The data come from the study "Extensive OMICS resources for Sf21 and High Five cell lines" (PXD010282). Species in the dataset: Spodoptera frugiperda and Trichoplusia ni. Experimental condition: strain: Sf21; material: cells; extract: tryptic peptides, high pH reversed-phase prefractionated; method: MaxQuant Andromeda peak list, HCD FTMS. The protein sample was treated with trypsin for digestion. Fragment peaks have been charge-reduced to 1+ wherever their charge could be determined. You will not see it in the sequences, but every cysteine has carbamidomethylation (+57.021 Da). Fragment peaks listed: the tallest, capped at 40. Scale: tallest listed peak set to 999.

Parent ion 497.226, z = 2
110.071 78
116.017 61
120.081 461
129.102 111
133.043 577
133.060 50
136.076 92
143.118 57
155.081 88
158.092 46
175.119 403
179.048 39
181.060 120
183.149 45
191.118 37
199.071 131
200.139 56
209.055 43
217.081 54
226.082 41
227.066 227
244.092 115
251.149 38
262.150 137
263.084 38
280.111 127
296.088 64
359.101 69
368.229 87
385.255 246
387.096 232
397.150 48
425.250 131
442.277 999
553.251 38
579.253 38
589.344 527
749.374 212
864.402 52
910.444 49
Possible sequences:
1) EDCFGPLR (confidence 0.90)
2) EDCFGPIR (confidence 0.05)
The sequence fits with Ile and with Leu.
Chemical formula: C42H64N12O14S; Calculated monoisotopic mass: 992.4386 Da; Backbone bonds with an ion: 6 of 7
Peak annotations (top candidate):
ion	m/z
imm F	120.08
imm C(cam)	133.04
internal GP	155.08
y1-NH3	158.09
y1	175.12
a2	217.08
b2-H2O	227.07
y3-NH3	368.23
y3	385.26
b3-H2O	387.10
y4-NH3	425.25
y4	442.28
y5	589.34
y6	749.37
y7	864.40